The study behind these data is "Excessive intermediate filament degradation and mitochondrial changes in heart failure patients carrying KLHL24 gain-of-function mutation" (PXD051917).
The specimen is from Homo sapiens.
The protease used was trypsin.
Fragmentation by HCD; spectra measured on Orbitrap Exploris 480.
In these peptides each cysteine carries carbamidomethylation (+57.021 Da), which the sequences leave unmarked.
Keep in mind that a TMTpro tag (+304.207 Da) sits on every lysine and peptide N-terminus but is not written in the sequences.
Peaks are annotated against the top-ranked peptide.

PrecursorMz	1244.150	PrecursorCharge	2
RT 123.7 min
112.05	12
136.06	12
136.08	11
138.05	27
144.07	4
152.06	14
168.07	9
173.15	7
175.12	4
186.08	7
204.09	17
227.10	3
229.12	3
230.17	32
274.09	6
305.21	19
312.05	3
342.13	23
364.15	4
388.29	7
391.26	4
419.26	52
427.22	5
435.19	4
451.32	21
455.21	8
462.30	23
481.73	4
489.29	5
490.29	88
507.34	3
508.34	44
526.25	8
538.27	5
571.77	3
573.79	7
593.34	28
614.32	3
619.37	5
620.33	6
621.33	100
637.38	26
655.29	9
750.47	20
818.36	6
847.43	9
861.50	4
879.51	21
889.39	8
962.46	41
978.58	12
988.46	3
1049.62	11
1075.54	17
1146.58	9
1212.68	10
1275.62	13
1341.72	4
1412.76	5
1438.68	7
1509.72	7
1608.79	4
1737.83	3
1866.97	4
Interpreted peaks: 621.33 is b3+, 490.29 is b2+, 419.26 is b1+, 508.34 is y2+, 962.46 is b6+, 593.34 is a3+, 637.38 is y3+, 462.30 is a2+, 342.13 is internal-PED, 451.32 is y1+, 879.51 is y5+, 750.47 is y4+, 305.21 is cleaved tag, 1075.54 is b7+, 1275.62 is b9+, 978.58 is y6+, 1049.62 is y7+, 136.08 is Imm-Y, 1212.68 is y8+, 1146.58 is b8+, 847.43 is b5+, 655.29 is internal-PEDIAE, 455.21 is internal-PEDI, 526.25 is internal-PEDIA, 1509.72 is b11+, 1438.68 is b10+, 1412.76 is y10+, 619.37 is y3-H2O+, 861.50 is y5-H2O+, 1341.72 is y9+, 1866.97 is y14+, 391.26 is a1+, 435.19 is internal-AEYA, 364.15 is internal-AEY, 1608.79 is b12+, 227.10 is internal-PE, 229.12 is internal-DI, 1737.83 is b13+
ID: NAMPEDIAEYAVEIEGK
Reliability: confident
Alternatives: nothing close
Chemical formula: C97[13C]14H177N21[15N]4O36S | Theoretical neutral mass: 2486.2860 Da | Intensity explained: 76% | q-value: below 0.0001 | Protein match: Titin (TTN, Q8WZ42) | Location: 12295-12311 | Protein's organism: Homo sapiens | Measured neutral mass: 2486.285 Da